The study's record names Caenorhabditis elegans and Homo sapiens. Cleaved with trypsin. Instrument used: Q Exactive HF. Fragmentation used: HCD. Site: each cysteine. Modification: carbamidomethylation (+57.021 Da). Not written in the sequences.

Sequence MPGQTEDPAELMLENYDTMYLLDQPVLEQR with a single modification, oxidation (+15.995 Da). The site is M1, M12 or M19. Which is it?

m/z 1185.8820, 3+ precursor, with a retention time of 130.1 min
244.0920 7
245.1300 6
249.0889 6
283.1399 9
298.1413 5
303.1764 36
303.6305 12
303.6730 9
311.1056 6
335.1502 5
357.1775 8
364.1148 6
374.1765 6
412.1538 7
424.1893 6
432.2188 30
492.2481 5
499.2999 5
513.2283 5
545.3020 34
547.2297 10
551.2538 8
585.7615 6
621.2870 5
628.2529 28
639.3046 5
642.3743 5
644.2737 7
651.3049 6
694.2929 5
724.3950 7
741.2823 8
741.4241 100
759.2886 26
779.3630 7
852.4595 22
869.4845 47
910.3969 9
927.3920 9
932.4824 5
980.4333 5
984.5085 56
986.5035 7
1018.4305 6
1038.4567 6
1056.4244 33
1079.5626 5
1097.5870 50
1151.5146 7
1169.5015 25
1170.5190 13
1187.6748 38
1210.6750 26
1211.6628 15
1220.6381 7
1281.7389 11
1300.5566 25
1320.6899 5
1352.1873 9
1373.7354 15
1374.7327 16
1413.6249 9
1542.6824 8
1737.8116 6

The modified site is M19, giving MPGQTEDPAELMLENYDTM(ox)YLLDQPVLEQR. Judged by b(12) at 1300.5566, b(13) at 1413.6249 and b(14) at 1542.6824, the fit is to M19 and not to M12. Evidence: b(7) at 759.2886, b(10) at 1056.4244 and b(11) at 1169.5015. Fits M19. Does not fit M1.

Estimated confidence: 0.99
Marked peaks: 303.1764 y(2), 432.2188 y(3), 545.3020 y(4), 741.4241 y(6), 869.4845 y(7), 984.5085 y(8), 1097.5870 y(9), 1210.6750 y(10), 1373.7354 y(11), 644.2737 b(6), 759.2886 b(7), 927.3920 b(9), 1056.4244 b(10), 1169.5015 b(11), 1300.5566 b(12), 1413.6249 b(13), 1542.6824 b(14), 724.3950 y(6)-NH3, 852.4595 y(7)-NH3, 741.2823 b(7)-H2O, 1151.5146 b(11)-H2O, 244.0920 int(EN), 245.1300 int(LM), 249.0889 int(TM(ox)), 283.1399 int(PGQ), 298.1413 int(PAE), 311.1056 int(M(ox)Y), 357.1775 int(LEN), 364.1148 int(DTM(ox)), 412.1538 int(TM(ox)Y), 424.1893 int(M(ox)YL), 513.2283 int(PGQTE), 628.2529 int(PGQTED), 1374.7327 y(11) 13C